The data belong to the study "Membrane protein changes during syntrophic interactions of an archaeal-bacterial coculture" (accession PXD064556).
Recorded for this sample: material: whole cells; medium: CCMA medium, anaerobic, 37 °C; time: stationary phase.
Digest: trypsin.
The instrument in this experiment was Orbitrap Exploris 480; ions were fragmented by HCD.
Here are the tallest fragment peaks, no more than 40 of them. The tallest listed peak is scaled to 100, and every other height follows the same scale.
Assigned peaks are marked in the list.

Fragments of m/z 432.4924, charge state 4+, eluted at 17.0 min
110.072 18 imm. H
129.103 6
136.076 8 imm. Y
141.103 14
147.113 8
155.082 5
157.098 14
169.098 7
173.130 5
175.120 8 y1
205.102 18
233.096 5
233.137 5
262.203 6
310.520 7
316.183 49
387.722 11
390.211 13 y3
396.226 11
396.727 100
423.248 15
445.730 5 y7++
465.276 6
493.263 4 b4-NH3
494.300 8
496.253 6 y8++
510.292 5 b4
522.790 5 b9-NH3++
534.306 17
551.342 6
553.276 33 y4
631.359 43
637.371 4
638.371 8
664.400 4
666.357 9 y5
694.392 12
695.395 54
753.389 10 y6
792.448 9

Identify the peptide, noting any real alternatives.
KMLHIITHSLYTNR (secure)

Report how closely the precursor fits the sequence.
That is an error of +3.3 ppm, since the calculated m/z is 432.4910.

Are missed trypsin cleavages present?
1, located after K1.